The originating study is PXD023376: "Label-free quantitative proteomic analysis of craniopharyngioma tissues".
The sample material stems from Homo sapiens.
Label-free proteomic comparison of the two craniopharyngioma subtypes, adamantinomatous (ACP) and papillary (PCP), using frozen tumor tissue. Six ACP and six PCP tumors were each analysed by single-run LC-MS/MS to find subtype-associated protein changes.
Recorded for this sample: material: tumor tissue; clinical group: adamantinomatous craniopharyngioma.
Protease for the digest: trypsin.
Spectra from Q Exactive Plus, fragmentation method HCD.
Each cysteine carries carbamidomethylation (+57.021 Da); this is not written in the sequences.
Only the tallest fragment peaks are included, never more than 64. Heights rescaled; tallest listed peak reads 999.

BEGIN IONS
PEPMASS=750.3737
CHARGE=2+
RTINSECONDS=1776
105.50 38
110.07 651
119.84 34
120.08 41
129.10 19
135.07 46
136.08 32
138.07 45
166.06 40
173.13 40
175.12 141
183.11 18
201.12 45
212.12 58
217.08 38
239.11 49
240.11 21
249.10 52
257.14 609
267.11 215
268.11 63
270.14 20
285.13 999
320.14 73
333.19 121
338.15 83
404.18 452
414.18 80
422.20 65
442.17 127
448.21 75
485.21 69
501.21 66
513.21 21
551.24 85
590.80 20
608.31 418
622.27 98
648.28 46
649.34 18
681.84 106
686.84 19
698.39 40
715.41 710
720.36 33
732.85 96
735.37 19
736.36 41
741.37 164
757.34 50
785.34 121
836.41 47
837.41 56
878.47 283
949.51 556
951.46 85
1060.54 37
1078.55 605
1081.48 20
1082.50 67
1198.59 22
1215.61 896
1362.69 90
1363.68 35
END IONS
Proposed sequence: HFHEAYPGSVVTR
Confidence: very high
Elemental formula: C68H98N20O19
Mass error: +0.8 ppm
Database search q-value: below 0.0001
Source protein: Osmosensitive cation channel TMEM63C (TMEM63C, Q9P1W3)
Protein positions: 240-252
Peak annotations: 110.07 (H immonium); 120.08 (F immonium); 136.08 (Y immonium); 173.13 (VT-CO internal); 175.12 (y_1); 183.11 (VT-H2O internal); 201.12 (VT internal); 239.11 (HE-CO internal); 249.10 (HE-H2O internal); 257.14 (a_2); 267.11 (HE internal); 285.13 (b_2); 320.14 (HEA-H2O internal); 338.15 (HEA internal); 404.18 (b_3-H2O); 414.18 (FHE internal); 422.20 (b_3); 485.21 (FHEA internal); 501.21 (HEAY internal); 551.24 (b_4); 608.31 (y_11²⁺); 622.27 (b_5); 681.84 (y_12²⁺); 698.39 (y_7-NH3); 715.41 (y_7); 741.37 (parent-H2O²⁺); 757.34 (a_6); 785.34 (b_6); 878.47 (y_8); 949.51 (y_9); 1060.54 (y_10-H2O); 1078.55 (y_10); 1198.59 (y_11-NH3); 1215.61 (y_11); 1362.69 (y_12)